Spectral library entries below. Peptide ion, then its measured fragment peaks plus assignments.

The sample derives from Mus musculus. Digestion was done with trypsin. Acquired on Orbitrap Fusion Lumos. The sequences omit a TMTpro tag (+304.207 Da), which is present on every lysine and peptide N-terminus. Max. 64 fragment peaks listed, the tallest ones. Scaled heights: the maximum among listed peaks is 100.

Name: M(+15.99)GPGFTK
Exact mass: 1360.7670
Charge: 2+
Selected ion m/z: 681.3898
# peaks
1297.777, int 100 / 451.320, int 62 <y(1)+> / 910.530, int 57 <y(6)+> / 230.170, int 55 / 305.214, int 53 <cleaved tag> / 452.282, int 51 / 1136.638, int 40 / 388.251, int 35 / 552.367, int 34 <y(2)+> / 853.509, int 33 <y(5)+>
424.288, int 25 / 1201.615, int 22 / 276.216, int 22 / 746.414, int 22 <b(5)-CH4SO+> / 452.249, int 20 <b(1)+> / 718.421, int 18 / 993.569, int 18 / 445.273, int 17 <b(2)-CH4SO+> / 360.256, int 16 / 851.494, int 15
567.308, int 15 / 1068.613, int 13 / 692.404, int 12 / 232.177, int 12 / 388.287, int 12 / 696.355, int 9 / 699.436, int 9 <y(3)+> / 599.345, int 9 <b(4)-CH4SO+> / 796.435, int 9 / 847.464, int 9 <b(6)-CH4SO+>
1200.630, int 8 / 912.431, int 8 / 782.420, int 8 / 509.271, int 7 <b(2)+> / 755.413, int 7 / 667.394, int 7 / 506.326, int 7 / 468.329, int 7 / 1124.637, int 7 / 865.471, int 7
1065.603, int 7 / 535.340, int 6 <y(2)-NH3+> / 1346.750, int 6 / 348.255, int 6 / 345.219, int 6 / 1233.699, int 6 / 431.199, int 6 / 179.170, int 6 / 560.336, int 6 / 321.209, int 6
1119.620, int 6 / 230.114, int 6 / 1057.566, int 5 / 1189.609, int 5 / 1187.609, int 5 / 304.230, int 5 / 392.272, int 5 / 756.463, int 5 <y(4)+> / 175.119, int 5 / 640.389, int 5
427.257, int 5 <y(5)++> / 580.363, int 5 / 697.385, int 4 / 977.504, int 4
Match confidence: 99%

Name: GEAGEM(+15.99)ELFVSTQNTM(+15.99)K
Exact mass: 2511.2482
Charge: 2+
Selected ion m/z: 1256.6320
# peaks
1065.585, int 100 <y(7)-CH4SO+> / 1220.614, int 93 <b(9)-CH4SO+> / 748.378, int 92 <b(5)+> / 2384.247, int 91 / 1073.542, int 90 <b(8)-CH4SO+> / 631.409, int 89 / 451.319, int 87 <y(1)+> / 362.235, int 69 <b(1)+> / 491.278, int 68 <b(2)+> / 1284.609, int 66 <b(9)+>
1319.679, int 66 <b(10)-CH4SO+> / 960.458, int 64 <b(7)-CH4SO+> / 1024.454, int 64 <b(7)+> / 1137.540, int 60 <b(8)+> / 2448.254, int 59 / 305.214, int 58 <cleaved tag> / 562.315, int 56 <b(3)+> / 1238.649, int 55 / 230.170, int 51 / 749.447, int 50 <y(4)-CH4SO+>
1129.583, int 49 <y(7)+> / 836.501, int 46 / 475.319, int 44 / 1164.652, int 44 <y(8)-CH4SO+> / 978.553, int 43 <y(6)-CH4SO+> / 532.342, int 43 / 1383.680, int 42 <b(10)+> / 980.554, int 38 / 635.404, int 38 <y(3)-CH4SO+> / 619.336, int 34 <b(4)+>
233.180, int 34 / 831.415, int 32 <b(6)-CH4SO+> / 603.414, int 31 / 1311.721, int 30 <y(9)-CH4SO+> / 1151.618, int 30 / 508.341, int 29 / 688.430, int 28 / 893.521, int 27 / 813.445, int 25 <y(4)+> / 895.419, int 25 <b(6)+>
720.384, int 25 <a(5)+> / 941.502, int 23 <y(5)+> / 388.288, int 22 / 463.283, int 22 <a(2)+> / 598.354, int 21 <y(2)+> / 1094.601, int 20 / 1037.578, int 19 / 877.504, int 19 <y(5)-CH4SO+> / 699.404, int 18 <y(3)+> / 835.498, int 17
1042.548, int 16 <y(6)+> / 860.481, int 16 / 2430.218, int 16 / 1228.651, int 16 <y(8)+> / 2366.242, int 16 / 1048.561, int 15 / 1406.723, int 15 / 447.324, int 14 / 1150.115, int 14 / 592.361, int 14
376.287, int 13 / 534.320, int 13 <a(3)+> / 807.510, int 13 / 1617.806, int 13
Match confidence: 99%

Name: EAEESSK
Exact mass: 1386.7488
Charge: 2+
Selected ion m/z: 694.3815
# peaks
1323.691, int 100 / 1226.615, int 28 / 230.170, int 26 / 434.257, int 25 <b(1)+> / 954.508, int 21 <y(6)+> / 763.379, int 20 <b(4)+> / 538.353, int 19 <y(2)+> / 1166.568, int 19 / 451.319, int 18 <y(1)+> / 625.385, int 16 <y(3)+>
634.337, int 16 <b(3)+> / 1162.554, int 16 / 754.423, int 14 <y(4)+> / 1083.547, int 13 / 349.240, int 12 / 505.293, int 11 <b(2)+> / 850.415, int 11 <b(5)+> / 305.215, int 10 <cleaved tag> / 619.328, int 10 / 883.466, int 9 <y(5)+>
661.850, int 8 / 322.240, int 8 / 388.287, int 8 / 1237.617, int 8 / 1159.595, int 8 / 937.446, int 8 <b(6)+> / 805.392, int 7 / 1080.618, int 7 / 735.384, int 7 <a(4)+> / 809.601, int 7
687.339, int 6 / 424.788, int 6 / 602.036, int 6 / 248.781, int 6 / 235.397, int 6 / 372.097, int 6 / 552.511, int 5 / 167.711, int 5 / 122.572, int 4 / 113.489, int 4
Match confidence: 99%

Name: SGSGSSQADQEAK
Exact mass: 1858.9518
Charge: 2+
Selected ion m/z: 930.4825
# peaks
451.318, int 100 <y(1)+> / 1081.501, int 99 <b(9)+> / 694.403, int 78 / 522.355, int 66 <y(2)+> / 779.455, int 65 <y(4)+> / 1702.822, int 65 / 230.169, int 64 / 1338.606, int 61 <b(11)+> / 1698.815, int 49 / 1841.945, int 39
895.441, int 36 <b(7)+> / 392.245, int 36 <b(1)+> / 305.213, int 35 <cleaved tag> / 508.340, int 34 / 1409.642, int 33 <b(12)+> / 965.517, int 32 <y(6)+> / 894.478, int 31 <y(5)+> / 1059.532, int 31 / 651.397, int 29 <y(3)+> / 1016.491, int 29
966.479, int 27 <b(8)+> / 1085.514, int 25 / 879.434, int 23 / 536.298, int 23 <b(3)+> / 650.329, int 22 / 680.350, int 21 <b(5)+> / 1209.561, int 19 <b(10)+> / 1681.785, int 19 / 762.428, int 18 <y(4)-NH3+> / 1468.715, int 18 <y(12)+>
866.463, int 18 / 1555.749, int 18 / 1687.790, int 15 / 1630.791, int 15 / 1427.641, int 14 / 637.379, int 14 / 593.318, int 13 <b(4)+> / 767.385, int 13 <b(6)+> / 388.287, int 12 / 1180.607, int 12 <y(8)+>
1823.934, int 12 / 751.375, int 12 / 1324.664, int 11 <y(10)+> / 1064.479, int 10 <b(9)-NH3+> / 1411.699, int 10 <y(11)+> / 845.397, int 10 / 449.268, int 9 <b(2)+> / 877.428, int 9 <b(7)-H2O+> / 778.376, int 9 / 1685.811, int 9
749.370, int 9 <b(6)-H2O+> / 988.500, int 8 / 947.242, int 8 / 883.463, int 8 / 1093.585, int 8 <y(7)+> / 1178.828, int 8 / 1295.601, int 8 / 406.260, int 8 / 1613.793, int 7 / 232.175, int 7
609.551, int 7 / 359.522, int 7 / 551.292, int 7 / 401.966, int 7
Match confidence: 99%

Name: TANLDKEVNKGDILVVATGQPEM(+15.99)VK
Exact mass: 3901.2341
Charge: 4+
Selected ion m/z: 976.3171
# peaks
451.320, int 100 <y(1)+> / 1953.032, int 79 / 923.518, int 64 <y(5)+> / 859.520, int 62 <y(5)-CH4SO+> / 2425.433, int 52 / 230.170, int 44 / 2199.262, int 37 / 2312.351, int 33 / 550.388, int 31 <y(2)+> / 2523.497, int 26 <b(15)+>
305.214, int 24 <cleaved tag> / 633.425, int 23 <y(3)-CH4SO+> / 697.425, int 21 <y(3)+> / 227.102, int 19 / 819.456, int 19 <b(5)+> / 808.811, int 16 <b(14)+++> / 733.427, int 15 <b(12)+++> / 899.208, int 15 / 2042.145, int 14 / 1776.890, int 14
771.118, int 13 <b(13)+++> / 2622.558, int 13 <b(16)+> / 1778.902, int 13 / 323.225, int 13 / 2368.373, int 12 / 1782.905, int 12 / 388.288, int 12 / 1775.913, int 12 / 1091.584, int 12 <y(7)-NH3+> / 1156.681, int 12
762.466, int 10 <y(4)-CH4SO+> / 2424.451, int 10 <b(14)+> / 175.119, int 10 / 406.262, int 10 <b(1)+> / 2268.305, int 10 / 2928.491, int 9 / 2198.245, int 9 <b(12)+> / 994.587, int 9 / 418.299, int 8 / 1182.700, int 8
612.303, int 8 / 1281.663, int 8 / 1376.681, int 8 / 1020.065, int 7 / 932.215, int 7 <b(18)+++> / 1133.148, int 7 / 1797.975, int 7 / 740.434, int 7 <b(8)++> / 2294.298, int 7 <b(13)-NH3+> / 1199.670, int 7
1044.607, int 7 <y(7)-CH4SO+> / 833.509, int 7 / 1217.699, int 7 / 374.138, int 7 <int(PEM(+15.99))> / 338.134, int 7 / 1268.229, int 6 / 880.523, int 6 / 1145.652, int 6 <y(8)-CH4SO+> / 695.417, int 6 / 926.884, int 6
938.587, int 6 / 898.873, int 6 / 199.107, int 6 / 1076.605, int 6
Match confidence: 99%

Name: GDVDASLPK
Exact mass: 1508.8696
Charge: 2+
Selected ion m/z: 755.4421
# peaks
548.372, int 100 <y(2)+> / 691.357, int 42 <b(4)+> / 849.425, int 39 <b(6)+> / 230.170, int 30 / 962.508, int 25 <b(7)+> / 305.214, int 24 <cleaved tag> / 477.262, int 22 <b(2)+> / 451.319, int 20 <y(1)+> / 944.500, int 19 <b(7)-H2O+> / 819.525, int 17 <y(5)+>
1353.750, int 17 / 762.394, int 17 <b(5)+> / 1349.721, int 14 / 831.415, int 12 <b(6)-H2O+> / 323.224, int 11 / 1352.726, int 11 / 661.455, int 10 <y(3)+> / 576.329, int 9 <b(3)+> / 175.118, int 9 / 1350.703, int 8
690.425, int 8 / 288.203, int 8 / 934.526, int 8 / 723.426, int 8 / 321.208, int 7 / 1348.738, int 7 / 388.288, int 7 / 748.488, int 6 <y(4)+> / 362.235, int 6 <b(1)+> / 232.176, int 6
655.389, int 5 / 433.272, int 5 / 335.224, int 5 / 110.071, int 4 / 388.236, int 4 / 1222.720, int 4 / 821.431, int 4 <a(6)+> / 580.372, int 4 / 1288.725, int 4 / 1205.668, int 4
583.250, int 4 / 619.332, int 4 / 1337.757, int 4 / 1148.634, int 3 / 1491.854, int 3 / 434.255, int 3 / 1280.719, int 3 / 392.250, int 3 / 461.301, int 3 / 1225.731, int 3
1332.736, int 3 / 1220.711, int 3 / 1284.697, int 3 / 998.740, int 3 / 361.231, int 3 / 248.192, int 3 / 404.284, int 3 / 1052.545, int 3 / 1050.549, int 3 / 178.308, int 3
734.409, int 3 / 418.298, int 3 / 1285.725, int 3 / 538.346, int 2
Match confidence: 99%